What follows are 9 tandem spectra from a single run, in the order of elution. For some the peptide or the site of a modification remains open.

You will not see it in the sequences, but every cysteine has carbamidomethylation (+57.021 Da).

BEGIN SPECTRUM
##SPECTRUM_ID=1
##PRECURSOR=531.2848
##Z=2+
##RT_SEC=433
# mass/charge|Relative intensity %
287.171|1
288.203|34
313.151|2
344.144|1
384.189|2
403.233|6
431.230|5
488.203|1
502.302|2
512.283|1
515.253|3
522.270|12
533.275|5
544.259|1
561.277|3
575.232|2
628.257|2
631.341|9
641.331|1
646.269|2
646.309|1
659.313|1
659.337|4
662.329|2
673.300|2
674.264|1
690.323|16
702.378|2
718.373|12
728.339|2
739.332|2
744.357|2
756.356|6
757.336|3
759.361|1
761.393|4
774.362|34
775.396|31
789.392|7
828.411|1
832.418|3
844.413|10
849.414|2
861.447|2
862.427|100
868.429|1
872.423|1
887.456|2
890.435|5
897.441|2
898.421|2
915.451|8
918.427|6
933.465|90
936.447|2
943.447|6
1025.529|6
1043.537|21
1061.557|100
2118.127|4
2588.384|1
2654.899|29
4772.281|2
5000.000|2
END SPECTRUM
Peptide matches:
  KASGSVEDLR: confident
Chemical formula: C43H76N14O17; Precursor mass error: +3.5 ppm; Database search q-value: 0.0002
Marked peaks:
ion	m/z
precursor	1061.557
y8	862.427
y9	933.465
y2	288.203
b8	774.362
y7	775.396
y6	718.373
y8-H2O	844.413
y5	631.341
y9-H2O	915.451
y3	403.233
b8-H2O	756.356
b5	431.230
b7	659.337
b8-NH3	757.336
y4-NH3	515.253
b9	887.456
b3	287.171
b6-H2O	512.283
int(VED)	344.144
b7-H2O	641.331

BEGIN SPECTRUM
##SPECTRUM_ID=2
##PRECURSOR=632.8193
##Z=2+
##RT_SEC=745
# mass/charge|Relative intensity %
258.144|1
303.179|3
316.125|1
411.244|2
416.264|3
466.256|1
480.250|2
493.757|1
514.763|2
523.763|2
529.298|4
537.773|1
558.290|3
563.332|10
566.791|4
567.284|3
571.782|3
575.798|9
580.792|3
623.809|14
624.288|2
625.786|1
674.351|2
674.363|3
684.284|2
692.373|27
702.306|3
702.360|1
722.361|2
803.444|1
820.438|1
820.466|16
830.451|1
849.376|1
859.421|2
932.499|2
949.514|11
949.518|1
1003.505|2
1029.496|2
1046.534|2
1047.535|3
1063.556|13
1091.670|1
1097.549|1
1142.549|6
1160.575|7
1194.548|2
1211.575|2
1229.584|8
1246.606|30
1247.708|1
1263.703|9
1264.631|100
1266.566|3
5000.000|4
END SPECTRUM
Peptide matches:
  NSNEKEFLQR: confident
Chemical formula: C53H85N17O19; Precursor mass error: +2.6 ppm; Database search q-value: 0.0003
Marked peaks:
ion	m/z
precursor	1264.631
y5	692.373
y6	820.466
precursor-H2O^2+	623.809
y8	1063.556
y7	949.514
y4	563.332
y9^2+	575.798
y9-H2O^2+	566.791
y9-NH3^2+	567.284
y3	416.264
b6	702.306
y5-H2O	674.363
y2	303.179
y8-NH3^2+	523.763
y8-NH3	1046.534
y6-NH3	803.444
b7	849.376
y7-H2O^2+	466.256
b3	316.125

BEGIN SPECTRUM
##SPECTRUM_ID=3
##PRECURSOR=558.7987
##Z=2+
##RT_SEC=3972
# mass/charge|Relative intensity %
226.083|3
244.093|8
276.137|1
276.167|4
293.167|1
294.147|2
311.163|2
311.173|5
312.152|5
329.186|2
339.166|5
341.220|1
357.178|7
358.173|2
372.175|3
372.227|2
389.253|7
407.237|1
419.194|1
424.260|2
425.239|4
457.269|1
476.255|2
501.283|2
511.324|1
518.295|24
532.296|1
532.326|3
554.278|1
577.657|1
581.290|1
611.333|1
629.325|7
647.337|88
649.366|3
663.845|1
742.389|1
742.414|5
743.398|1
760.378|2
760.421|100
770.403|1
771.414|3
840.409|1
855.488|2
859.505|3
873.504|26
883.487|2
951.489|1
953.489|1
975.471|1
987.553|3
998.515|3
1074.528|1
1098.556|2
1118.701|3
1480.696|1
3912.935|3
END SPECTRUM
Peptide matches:
  ENILEELTR: confident
Chemical formula: C47H81N13O18; Precursor mass error: +0.5 ppm; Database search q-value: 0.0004
Marked peaks:
ion	m/z
y6	760.421
y5	647.337
y7	873.504
y4	518.295
b2	244.093
y3	389.253
y5-H2O	629.325
b3	357.178
b3-H2O	339.166
y6-H2O	742.414
y2	276.167
b2-H2O	226.083
int(LEE)	372.175
y8	987.553
y7-H2O	855.488
a3	329.186
y3-NH3	372.227
y6-NH3	743.398
int(NIL)	341.220
b5-H2O	581.290

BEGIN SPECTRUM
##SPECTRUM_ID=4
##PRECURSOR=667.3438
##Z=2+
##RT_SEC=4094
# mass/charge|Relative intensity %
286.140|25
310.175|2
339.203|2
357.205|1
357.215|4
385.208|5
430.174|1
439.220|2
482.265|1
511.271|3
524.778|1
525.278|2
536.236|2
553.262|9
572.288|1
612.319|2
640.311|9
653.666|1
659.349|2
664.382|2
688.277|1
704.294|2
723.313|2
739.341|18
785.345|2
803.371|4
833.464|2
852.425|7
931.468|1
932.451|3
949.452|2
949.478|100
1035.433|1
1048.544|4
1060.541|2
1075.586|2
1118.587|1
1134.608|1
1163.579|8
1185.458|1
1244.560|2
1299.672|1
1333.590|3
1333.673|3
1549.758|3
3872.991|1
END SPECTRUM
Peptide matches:
  GIDVPIWNEYK: possible
  GLDVPIWNEYK: possible
These differ only by I and L, which have the same mass.
Marked peaks (best match):
ion	m/z
y7	949.478
b3	286.140
y5	739.341
int(PIWNE)	640.311
y4	553.262
y9	1163.579
y6	852.425
b4	385.208
int(PIWNEY)	803.371
a4	357.215
y8	1048.544
precursor	1333.673
y7-NH3	932.451
y4-NH3	536.236
y2	310.175
y3	439.220
int(WNE)	430.174
y7-H2O	931.468
y8^2+	524.778
b5	482.265

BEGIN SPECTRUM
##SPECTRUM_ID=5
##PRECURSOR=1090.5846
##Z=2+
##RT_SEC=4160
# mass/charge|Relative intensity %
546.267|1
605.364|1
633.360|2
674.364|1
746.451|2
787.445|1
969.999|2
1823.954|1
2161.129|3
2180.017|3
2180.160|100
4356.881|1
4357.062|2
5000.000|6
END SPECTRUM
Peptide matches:
  IKDYLLLEEEFIKNQER: probable
Chemical formula: C99H158N24O31; Precursor mass error: +1.0 ppm; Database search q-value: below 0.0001
Marked peaks:
ion	m/z
precursor	2180.160
b5	633.360
b6	746.451
y15^2+	969.999
y14	1823.954
y5	674.364
y4	546.267
y6	787.445

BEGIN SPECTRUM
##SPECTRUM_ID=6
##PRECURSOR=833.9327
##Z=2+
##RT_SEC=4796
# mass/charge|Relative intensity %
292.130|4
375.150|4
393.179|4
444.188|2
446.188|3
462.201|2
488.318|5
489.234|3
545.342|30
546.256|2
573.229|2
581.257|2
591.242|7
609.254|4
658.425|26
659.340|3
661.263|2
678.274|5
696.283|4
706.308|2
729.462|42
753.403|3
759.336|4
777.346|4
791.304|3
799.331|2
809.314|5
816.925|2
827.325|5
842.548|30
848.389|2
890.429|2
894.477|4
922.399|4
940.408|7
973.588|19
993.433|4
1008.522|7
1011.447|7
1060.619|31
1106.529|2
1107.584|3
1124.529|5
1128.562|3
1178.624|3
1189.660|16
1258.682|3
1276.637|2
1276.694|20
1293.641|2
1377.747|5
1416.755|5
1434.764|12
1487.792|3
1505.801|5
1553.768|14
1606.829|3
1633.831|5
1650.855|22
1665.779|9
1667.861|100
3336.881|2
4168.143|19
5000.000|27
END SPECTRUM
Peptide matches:
  LPYDAVNFEVQLMK: probable
Chemical formula: C77H119N17O22S; Precursor mass error: +4.3 ppm; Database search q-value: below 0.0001
Marked peaks:
ion	m/z
y13	1553.768
y8	1008.522
y7	894.477
y9	1107.584
y10	1178.624
b6	659.340
b4	489.234
y11	1293.641

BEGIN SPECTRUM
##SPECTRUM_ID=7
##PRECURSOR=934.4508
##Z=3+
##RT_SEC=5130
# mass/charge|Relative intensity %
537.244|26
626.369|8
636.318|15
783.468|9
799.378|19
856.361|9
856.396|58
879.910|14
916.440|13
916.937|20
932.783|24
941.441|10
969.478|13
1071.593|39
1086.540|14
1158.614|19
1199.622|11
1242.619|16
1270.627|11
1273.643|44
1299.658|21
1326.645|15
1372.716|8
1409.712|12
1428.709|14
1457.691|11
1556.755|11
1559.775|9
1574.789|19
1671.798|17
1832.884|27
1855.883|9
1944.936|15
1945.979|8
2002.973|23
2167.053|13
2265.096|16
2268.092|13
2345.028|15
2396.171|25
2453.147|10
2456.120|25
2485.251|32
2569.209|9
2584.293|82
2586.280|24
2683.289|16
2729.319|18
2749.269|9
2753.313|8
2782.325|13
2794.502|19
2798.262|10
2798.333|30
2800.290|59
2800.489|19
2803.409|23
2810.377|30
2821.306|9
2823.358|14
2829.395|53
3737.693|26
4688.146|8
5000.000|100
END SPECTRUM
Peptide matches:
  RGEIGLQSDEIEQFETLGYVMSGSR: probable
Chemical formula: C119H189N33O43S; Precursor mass error: -1.1 ppm; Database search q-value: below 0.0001
Marked peaks:
ion	m/z
y8	856.396
b16	1832.884
y5	537.244
b21	2396.171
b18	2002.973
b16^2+	916.937
y7	799.378
b20	2265.096
y6	636.318
y9	969.478
b23^2+	1270.627
y13-NH3	1457.691
b6	626.369
b17	1945.979

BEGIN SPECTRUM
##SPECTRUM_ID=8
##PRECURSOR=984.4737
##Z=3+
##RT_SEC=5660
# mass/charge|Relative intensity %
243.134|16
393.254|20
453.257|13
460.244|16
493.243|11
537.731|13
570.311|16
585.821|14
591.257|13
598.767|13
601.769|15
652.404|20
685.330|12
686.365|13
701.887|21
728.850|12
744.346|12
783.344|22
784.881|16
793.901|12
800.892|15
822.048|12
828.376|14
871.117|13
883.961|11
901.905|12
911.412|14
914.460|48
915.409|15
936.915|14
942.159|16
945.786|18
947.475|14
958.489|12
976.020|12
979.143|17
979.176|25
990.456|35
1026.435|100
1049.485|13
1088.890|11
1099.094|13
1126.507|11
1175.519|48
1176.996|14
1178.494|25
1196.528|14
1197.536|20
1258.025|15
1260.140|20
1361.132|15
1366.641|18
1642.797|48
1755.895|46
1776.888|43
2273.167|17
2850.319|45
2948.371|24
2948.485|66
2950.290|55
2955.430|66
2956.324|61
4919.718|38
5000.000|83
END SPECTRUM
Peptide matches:
  HWFENIYGQPLSIGIAVDQCYDIGR: probable
Chemical formula: C134H195N35O39S; Precursor mass error: -2.7 ppm; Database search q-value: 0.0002
Marked peaks:
ion	m/z
y8	1026.435
b9	1175.519
b14	1642.797
b15	1755.895
y16	1776.888
b7	990.456
y6	783.344
y10 iso1	1197.536
y12	1366.641
y4	460.244
b13-NH3^2+	784.881
y10	1196.528
y7	911.412
y10^2+	598.767

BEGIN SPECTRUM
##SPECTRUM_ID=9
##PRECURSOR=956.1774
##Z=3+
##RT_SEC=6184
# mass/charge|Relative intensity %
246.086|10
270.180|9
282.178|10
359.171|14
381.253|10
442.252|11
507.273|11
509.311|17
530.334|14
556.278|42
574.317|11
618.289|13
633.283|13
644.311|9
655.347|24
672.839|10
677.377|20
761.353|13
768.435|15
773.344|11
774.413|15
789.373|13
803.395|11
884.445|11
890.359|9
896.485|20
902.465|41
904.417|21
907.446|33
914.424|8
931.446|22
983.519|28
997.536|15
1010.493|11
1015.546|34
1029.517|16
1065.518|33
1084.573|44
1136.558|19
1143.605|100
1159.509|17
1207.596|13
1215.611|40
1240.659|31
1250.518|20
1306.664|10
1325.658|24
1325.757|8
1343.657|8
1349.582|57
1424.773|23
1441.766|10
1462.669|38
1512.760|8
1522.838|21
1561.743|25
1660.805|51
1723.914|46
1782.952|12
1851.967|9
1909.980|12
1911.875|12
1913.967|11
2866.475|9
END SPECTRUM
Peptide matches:
  IVGLFDQELQPIAVQMTSQLVDFFK: confident
Chemical formula: C133H208N30O38S; Precursor mass error: +4.1 ppm; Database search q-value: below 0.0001; Protein: Importin N-terminal domain-containing protein (XAT740_LOCUS28975, A0A815DWS6)
Marked peaks:
ion	m/z
b10	1143.605
y15	1723.914
y9	1084.573
y4	556.278
b8	902.465
y10	1215.611
b9	1015.546
b11	1240.659
y8	983.519
y11-H2O	1325.658
y5	655.347
b13	1424.773
y7	896.485
int(PIAVQ)	509.311
b9-H2O	997.536
y6	768.435
b5	530.334
b16	1782.952
b8-H2O	884.445
int(PIAV)	381.253
y16	1851.967
b3	270.180
y11	1343.657

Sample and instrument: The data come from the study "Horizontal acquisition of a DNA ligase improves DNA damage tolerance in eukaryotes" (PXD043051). The biological material was derived from Adineta vaga. Sample conditions: material: whole animal soluble protein extract. The enzyme used for digestion was trypsin. The measurements were made on timsTOF Pro.